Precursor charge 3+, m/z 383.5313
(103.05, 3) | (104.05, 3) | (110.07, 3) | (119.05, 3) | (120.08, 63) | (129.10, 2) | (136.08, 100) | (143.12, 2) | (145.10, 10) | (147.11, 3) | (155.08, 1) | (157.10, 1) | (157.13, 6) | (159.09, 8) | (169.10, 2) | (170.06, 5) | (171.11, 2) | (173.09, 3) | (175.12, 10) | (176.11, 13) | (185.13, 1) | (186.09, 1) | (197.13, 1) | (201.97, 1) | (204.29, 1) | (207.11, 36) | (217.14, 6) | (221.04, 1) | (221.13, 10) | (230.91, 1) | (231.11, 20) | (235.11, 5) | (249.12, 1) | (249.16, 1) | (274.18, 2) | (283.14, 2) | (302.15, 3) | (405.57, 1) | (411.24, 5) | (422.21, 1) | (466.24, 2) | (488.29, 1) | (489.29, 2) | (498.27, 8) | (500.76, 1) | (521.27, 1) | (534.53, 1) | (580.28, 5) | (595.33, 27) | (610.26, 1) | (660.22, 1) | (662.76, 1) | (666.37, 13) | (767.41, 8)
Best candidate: AYFTAPSHVR, probability 0.99
Mods: none
Calculated monoisotopic mass: 1147.5774 Da
Error: -4.7 ppm
Intensity explained: 78%
Order taken from the database: A1-Y2
Fragment assignments: {"110.07": "Imm-H", "120.08": "Imm-F", "136.08": "Imm-Y", "145.10": "internal TA-CO", "155.08": "internal TA-H2O", "169.10": "internal AP", "173.09": "internal TA", "175.12": "y1+", "207.11": "a2+", "221.13": "internal FT-CO", "231.11": "internal FT-H2O", "235.11": "b2+", "249.12": "internal FT", "274.18": "y2+", "411.24": "y3+", "498.27": "y4+", "595.33": "y5+", "666.37": "y6+", "767.41": "y7+"}

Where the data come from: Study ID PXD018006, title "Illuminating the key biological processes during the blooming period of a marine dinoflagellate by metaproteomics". organism=Prorocentrum donghaiense. Metaproteomic comparison of field-collected cells of the bloom-forming marine dinoflagellate Prorocentrum donghaiense at non-bloom, mid-bloom and late-bloom stages, asking how high biomass growth is sustained under low CO2 and inorganic nutrients. The deposited runs appear to be high-pH fractions of peptide samples. The peptides come from proteins digested with trypsin. The spectra come from Q Exactive HF, and fragmentation was by HCD.